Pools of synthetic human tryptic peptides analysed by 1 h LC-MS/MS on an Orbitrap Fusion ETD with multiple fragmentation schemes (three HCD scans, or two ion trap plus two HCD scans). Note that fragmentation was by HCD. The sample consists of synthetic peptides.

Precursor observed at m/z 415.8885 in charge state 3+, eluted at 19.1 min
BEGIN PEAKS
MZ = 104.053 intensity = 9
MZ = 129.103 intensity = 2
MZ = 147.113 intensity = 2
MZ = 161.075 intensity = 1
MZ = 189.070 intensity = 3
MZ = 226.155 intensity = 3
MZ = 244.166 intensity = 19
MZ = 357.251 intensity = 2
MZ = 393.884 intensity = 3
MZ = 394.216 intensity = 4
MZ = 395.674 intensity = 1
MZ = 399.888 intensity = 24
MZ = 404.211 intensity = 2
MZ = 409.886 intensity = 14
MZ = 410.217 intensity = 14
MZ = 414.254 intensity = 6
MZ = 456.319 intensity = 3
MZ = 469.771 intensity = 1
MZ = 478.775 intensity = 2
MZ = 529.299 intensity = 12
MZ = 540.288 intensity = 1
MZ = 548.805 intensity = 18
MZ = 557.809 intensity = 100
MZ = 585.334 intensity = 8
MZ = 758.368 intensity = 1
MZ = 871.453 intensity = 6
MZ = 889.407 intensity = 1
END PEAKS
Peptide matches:
1) MGTENKEVIPK | high
Mods: none; Calculated mass: 1244.6435 Da; Backbone bonds with an ion: 8 of 10; Neutral mass: 1244.644 Da; Residues the ladder does not order: N5-E7
Explained peaks: 147.113: y(1), 244.166: y(2), 357.251: y(3), 456.319: y(4), 414.254: y(7)(2+), 478.775: y(8)(2+), 529.299: y(9)(2+), 557.809: y(10)(2+), 189.070: b(2), 395.674: b(7)(2+), 889.407: b(8), 129.103: y(1)-H2O, 226.155: y(2)-H2O, 469.771: y(8)-H2O(2+), 548.805: y(10)-H2O(2+), 161.075: a(2), 409.886: parent-H2O(3+), 410.217: parent-NH3(3+), 104.053: immonium M